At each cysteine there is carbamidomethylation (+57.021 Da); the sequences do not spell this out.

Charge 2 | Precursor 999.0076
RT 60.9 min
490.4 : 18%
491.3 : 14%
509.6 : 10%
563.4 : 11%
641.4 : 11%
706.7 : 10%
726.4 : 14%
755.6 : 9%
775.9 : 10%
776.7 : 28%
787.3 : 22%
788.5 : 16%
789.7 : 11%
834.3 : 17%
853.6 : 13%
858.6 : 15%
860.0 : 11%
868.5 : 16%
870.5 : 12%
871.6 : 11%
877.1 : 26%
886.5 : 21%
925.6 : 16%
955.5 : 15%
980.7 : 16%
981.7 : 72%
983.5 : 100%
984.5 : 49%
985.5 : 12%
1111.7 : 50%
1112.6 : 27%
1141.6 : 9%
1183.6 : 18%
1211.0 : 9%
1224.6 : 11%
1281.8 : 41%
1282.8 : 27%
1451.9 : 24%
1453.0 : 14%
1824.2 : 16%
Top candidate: FPSDVGLGIKPVSHEGSDR (0.99)
PTMs: none
Monoisotopic mass: 1996.0014 Da
Backbone bonds with an ion: 10 of 18
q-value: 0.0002
Organism: Myxococcus xanthus
Precursor neutral mass: 1996.001 Da
Order not shown by the fragments: S3-D4, G6-L7, P11-V12, S13-H14, E15-R19
Peak annotations: 983.5 [y9], 1111.7 [y10], 984.5 [y9 iso1], 1281.8 [y12], 1112.6 [y10 iso1], 1282.8 [y12 iso1], 877.1 [y17^2], 1451.9 [y14], 787.3 [y7], 886.5 [y8 or b9], 868.5 [b9-H2O or y8-H2O], 925.6 [y18^2], 1453.0 [y14 iso1], 726.4 [y14^2], 641.4 [y12^2], 1224.6 [y11], 563.4 [y5], 775.9 [y15^2], 755.6 [b8-H2O]

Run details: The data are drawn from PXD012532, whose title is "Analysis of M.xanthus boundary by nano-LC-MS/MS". Organism(s): Myxococcus xanthus DK 1622. The sample: strain: DK1622; material: colony cells from interaction zone; medium: CTT agar (1.5%); pairing: wild type with wild type (non-boundary); genotype: wild type. The digesting enzyme was trypsin. Recorded with CID fragmentation (instrument: LTQ Orbitrap Velos). Fragment m/z values are accurate only to about 0.5.